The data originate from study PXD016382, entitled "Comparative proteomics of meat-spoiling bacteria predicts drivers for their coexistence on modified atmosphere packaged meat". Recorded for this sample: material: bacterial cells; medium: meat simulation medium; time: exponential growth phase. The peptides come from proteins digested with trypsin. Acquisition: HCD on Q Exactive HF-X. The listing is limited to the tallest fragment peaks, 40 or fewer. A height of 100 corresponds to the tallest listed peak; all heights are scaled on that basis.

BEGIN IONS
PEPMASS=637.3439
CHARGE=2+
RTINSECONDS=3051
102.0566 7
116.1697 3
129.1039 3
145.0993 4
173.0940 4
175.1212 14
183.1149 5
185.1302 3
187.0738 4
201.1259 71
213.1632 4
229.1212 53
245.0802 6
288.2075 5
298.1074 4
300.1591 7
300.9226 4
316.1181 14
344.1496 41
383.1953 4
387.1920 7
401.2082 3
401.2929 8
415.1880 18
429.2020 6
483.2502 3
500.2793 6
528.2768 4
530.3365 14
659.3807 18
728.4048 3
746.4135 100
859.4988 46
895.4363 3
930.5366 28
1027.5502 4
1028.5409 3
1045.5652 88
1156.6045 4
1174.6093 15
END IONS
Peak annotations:
mz,ion
746.4135,y6
1045.5652,y9
201.1259,a2
229.1212,b2
859.4988,y7
344.1496,b3
930.5366,y8
415.1880,b4
659.3807,y5
1174.6093,y10
530.3365,y4
175.1212,y1
316.1181,internal-EDA
401.2929,y3
387.1920,a4
102.0566,immonium E
300.1591,internal-DAL
429.2020,internal-EDAL
245.0802,internal-ED
500.2793,a5
288.2075,y2
1156.6045,y10-H2O
1027.5502,y9-H2O
528.2768,b5
298.1074,internal-EDA-H2O
187.0738,internal-DA
401.2082,internal-ALSE
1028.5409,y9-NH3
185.1302,internal-AL
728.4048,y6-H2O
Match: VEDALSEELLR, near certain
Modifications: none
Elemental formula: C54H92N14O21
Calculated monoisotopic mass: 1272.6561 Da
Precursor error: +13.4 ppm
Explained intensity: 94%
Precursor neutral mass: 1272.673 Da